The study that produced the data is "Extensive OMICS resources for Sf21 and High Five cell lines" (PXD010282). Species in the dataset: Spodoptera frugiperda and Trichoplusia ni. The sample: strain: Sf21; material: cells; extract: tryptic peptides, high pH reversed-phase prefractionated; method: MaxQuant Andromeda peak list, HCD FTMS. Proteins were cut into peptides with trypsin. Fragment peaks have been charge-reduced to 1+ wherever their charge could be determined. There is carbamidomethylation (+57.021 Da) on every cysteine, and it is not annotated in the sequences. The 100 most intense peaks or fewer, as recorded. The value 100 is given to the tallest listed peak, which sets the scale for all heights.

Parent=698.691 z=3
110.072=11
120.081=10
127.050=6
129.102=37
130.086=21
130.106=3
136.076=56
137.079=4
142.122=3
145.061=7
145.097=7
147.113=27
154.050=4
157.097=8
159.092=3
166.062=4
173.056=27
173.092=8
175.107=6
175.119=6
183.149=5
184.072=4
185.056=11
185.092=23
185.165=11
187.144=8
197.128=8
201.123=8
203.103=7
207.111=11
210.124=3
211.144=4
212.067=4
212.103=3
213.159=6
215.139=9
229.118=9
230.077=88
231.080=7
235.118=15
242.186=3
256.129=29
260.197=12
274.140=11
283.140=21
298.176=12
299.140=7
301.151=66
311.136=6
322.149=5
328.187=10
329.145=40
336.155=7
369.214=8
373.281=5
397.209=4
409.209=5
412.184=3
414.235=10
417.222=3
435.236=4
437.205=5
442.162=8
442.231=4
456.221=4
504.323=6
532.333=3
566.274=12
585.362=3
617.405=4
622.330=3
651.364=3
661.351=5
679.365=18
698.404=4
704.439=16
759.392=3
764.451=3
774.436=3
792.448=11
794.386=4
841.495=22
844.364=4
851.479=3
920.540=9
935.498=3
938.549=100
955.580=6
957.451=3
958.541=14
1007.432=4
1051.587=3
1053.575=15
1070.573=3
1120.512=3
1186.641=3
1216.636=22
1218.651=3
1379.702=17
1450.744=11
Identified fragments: 147.113 = y1 +K; 260.197 = y2 +L; 373.281 = y3 +L; 187.144 = y3++; 504.323 = y4 +M; 617.405 = y5 +L; 704.439 = y6 +S; 841.495 = y7 +H; 938.549 = y8 +P; 1053.575 = y9 +D; 1216.636 = y10 +Y; 1379.702 = y11 +Y; 1450.744 = y12 +A; 622.330 = y16+++; 173.056 = b2 +N(deam)G; 230.077 = b3 +G; 329.145 = b4 +V; 442.231 = b5 +I; 129.102 = y1-H2O; 130.086 = y1-NH3; 242.186 = y2-H2O; 920.540 = y8-H2O; 212.067 = b3-H2O; 311.136 = b4-H2O; 145.061 = a2; 301.151 = a4; 414.235 = a5; 145.097 = internal TA-CO; 157.097 = internal GV; 173.092 = internal TA; 175.107 = internal TT-CO; 185.092 = internal TT-H2O; 185.165 = internal VI-CO; 197.128 = internal IT-H2O; 201.123 = internal SL; 203.103 = internal TT; 213.159 = internal VI; 215.139 = internal IT; 235.118 = internal PH; 256.129 = internal TTA-H2O; 274.140 = internal TTA; 322.149 = internal PHS; 336.155 = internal TAY; 435.236 = internal PHSL; 437.205 = internal TTAY; 442.162 = internal YYD; 566.274 = internal PHSLM; 110.072 = immonium H; 136.076 = immonium Y; 130.106 = y1-H2O iso1; 137.079 = immonium Y iso1; 231.080 = b3 iso1
Ranking:
#1 N(deam)GGVITTAYYDPHSLMLLK | 98%
PTMs: deamidation on N1 | Formula: C95H148N22O29S | Calculated monoisotopic mass: 2093.0503 Da | Intensity explained: 76% | Bonds covered: 16 of 18 | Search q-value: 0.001 | Measured neutral mass: 2093.051 Da | Order not fixed by the main ion series: N1-G2